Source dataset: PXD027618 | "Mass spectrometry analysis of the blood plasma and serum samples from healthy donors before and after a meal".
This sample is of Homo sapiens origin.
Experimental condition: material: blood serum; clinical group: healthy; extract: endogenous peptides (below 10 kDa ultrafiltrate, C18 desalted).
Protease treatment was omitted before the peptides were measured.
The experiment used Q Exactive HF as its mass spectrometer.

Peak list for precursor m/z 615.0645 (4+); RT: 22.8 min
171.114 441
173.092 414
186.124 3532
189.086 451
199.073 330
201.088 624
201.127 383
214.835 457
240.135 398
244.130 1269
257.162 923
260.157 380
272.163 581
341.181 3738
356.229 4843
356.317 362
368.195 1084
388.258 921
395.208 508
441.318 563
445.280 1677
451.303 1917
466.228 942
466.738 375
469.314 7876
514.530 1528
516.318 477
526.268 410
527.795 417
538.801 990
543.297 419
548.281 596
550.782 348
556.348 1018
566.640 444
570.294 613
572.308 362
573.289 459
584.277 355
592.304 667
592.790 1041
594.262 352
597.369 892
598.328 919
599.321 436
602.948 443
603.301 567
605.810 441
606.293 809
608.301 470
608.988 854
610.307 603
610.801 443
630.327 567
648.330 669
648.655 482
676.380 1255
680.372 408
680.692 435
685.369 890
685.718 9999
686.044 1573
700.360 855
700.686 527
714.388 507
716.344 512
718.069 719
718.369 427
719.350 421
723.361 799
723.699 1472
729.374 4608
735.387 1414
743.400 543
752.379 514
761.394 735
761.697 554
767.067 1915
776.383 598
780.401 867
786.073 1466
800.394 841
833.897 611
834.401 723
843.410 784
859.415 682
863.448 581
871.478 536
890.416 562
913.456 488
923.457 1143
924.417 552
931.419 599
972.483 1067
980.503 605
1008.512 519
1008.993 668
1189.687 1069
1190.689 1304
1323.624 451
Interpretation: TGLSTRNQETYETLKHEKPPQ
Estimated confidence: very strong
Formula: C105H169N31O37
Calculated mass: 2456.2296 Da
Precursor mass error: -0.3 ppm
Explained intensity: 21%
Protein's organism: Homo sapiens
Order taken from the database: T5-Q8, E9-T10, Y11-K15, E17-K18, P20-Q21
Peaks accounted for: y2+ (244.13), y3+ (341.18), y5+ (598.33), y6+ (735.39), y6++ (368.20), y11++ (685.37), y13++ (800.39), y17+++ (700.36), y18+++ (729.37), y19+++ (767.07), y20+++ (786.07), b3+ (272.16), y6-NH3+ (718.37), b6-NH3+ (599.32), p-NH3++++ (610.80), int KHE (395.21)